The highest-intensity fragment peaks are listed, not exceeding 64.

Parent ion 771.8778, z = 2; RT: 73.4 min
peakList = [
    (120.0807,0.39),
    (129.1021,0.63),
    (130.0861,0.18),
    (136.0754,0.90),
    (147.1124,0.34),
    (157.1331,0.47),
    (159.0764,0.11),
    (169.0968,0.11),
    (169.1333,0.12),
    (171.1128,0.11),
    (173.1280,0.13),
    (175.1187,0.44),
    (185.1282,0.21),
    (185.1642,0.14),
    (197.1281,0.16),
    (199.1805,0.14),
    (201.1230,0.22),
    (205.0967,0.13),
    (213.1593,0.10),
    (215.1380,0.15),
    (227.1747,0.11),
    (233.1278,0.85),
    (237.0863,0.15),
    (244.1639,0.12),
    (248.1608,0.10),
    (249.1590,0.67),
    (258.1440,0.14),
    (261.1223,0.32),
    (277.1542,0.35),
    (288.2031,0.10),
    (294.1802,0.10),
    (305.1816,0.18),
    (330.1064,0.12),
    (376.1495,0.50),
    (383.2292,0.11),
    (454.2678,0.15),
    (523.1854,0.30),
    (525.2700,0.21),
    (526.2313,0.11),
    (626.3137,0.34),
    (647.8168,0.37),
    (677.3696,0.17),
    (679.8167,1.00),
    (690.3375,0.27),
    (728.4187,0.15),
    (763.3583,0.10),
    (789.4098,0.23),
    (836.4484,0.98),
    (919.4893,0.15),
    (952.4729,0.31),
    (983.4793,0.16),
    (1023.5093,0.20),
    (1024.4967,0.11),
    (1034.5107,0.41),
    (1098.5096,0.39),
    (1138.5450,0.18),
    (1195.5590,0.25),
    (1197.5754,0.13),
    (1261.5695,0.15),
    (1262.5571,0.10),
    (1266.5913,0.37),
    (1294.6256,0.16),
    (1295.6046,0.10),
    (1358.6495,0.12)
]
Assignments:
ion	m/z
y1	147.11
y2	248.16
y3	305.18
y5	525.27
y6	626.31
y8	836.45
y9	983.48
y10	1098.51
y11	1261.57
y12^2	679.82
b2	185.13
b12	1295.60
y1-H2O	129.10
y1-NH3	130.09
y9-CH4SO	919.49
y10-CH4SO	1034.51
y11-CH4SO	1197.58
y12-CH4SO	1294.63
y12-CH4SO^2	647.82
a2	157.13
precursor-NH3^2	763.36
int(PYD)	376.15
int(PYDM[Oxidation])	523.19
imm(Y)	136.08
Candidate: AIPYDM[Oxidation]PITGYGTK
Chance of being right: 0.99
PTMs: oxidation on M6; Chemical formula: C70H107N15O22S; Calculated mass: 1541.7436 Da; Matched intensity: 51%; Order not shown by the fragments: A1-I2, P7-I8, G10-Y11

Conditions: Peptides were produced with trypsin as the protease. Mass spectrometer Q Exactive Plus, fragmentation HCD.